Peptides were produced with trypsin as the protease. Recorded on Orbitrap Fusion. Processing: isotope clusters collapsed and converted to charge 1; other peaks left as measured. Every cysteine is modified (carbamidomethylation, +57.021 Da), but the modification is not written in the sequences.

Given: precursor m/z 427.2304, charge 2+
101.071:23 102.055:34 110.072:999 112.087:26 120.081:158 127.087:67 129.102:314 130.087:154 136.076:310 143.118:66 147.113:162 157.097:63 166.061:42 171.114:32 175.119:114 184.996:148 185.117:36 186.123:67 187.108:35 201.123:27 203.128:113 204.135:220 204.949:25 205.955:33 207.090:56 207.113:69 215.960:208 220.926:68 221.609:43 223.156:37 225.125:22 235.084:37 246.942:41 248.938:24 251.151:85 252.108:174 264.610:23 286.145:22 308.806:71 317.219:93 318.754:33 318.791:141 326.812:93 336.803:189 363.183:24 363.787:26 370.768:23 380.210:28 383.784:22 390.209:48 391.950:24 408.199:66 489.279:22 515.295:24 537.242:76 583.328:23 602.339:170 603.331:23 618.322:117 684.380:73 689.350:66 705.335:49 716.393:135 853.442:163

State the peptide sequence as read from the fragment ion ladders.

The precursor ion (m/z 427.2304, charge 2+) has a neutral mass of 852.446 Da.

The y-ion series, read from the C-terminus, with a start of 19.018 (water plus a proton):
y1 147.113: +128.095 = K
y2 204.135: +57.022 = G
y3 317.219: +113.084 = L/I
y? 716.393: +399.174 = residues not identified by this step
Subtract the last y ion from the whole peptide (MH+): 137.06 = H

b ladder, read from the N-terminal end, beginning with a proton (1.007):
b2 252.108: +251.101 = a gap that fits H + N (order open)
b? 408.199: +156.091 = a gap that fits R, or G + V (order open)
b? 537.242: +129.043 = E
From the last b ion up to MH+ less water: 298.20 = residues not identified by this step

From b 252.108, y 716.393 and the neutral mass: 114.04 = N

So far the sequence reads HN<156.091>ELGK, with masses in place of the unread parts. Each L may be isoleucine.

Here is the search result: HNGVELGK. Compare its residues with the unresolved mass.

GV weighs 156.090, for the gap of 156.091.
Its calculated mass is 852.445 Da, and the precursor gives 852.446.

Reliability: near certain
Peak annotations: 102.055 Imm-E, 110.072 Imm-H, 129.102 y1-H2O, 130.087 y1-NH3, 147.113 y1, 186.123 y2-H2O, 187.108 y2-NH3, 204.135 y2, 235.084 b2-NH3, 252.108 b2, 317.219 y3, 408.199 b4, 537.242 b5, 716.393 y7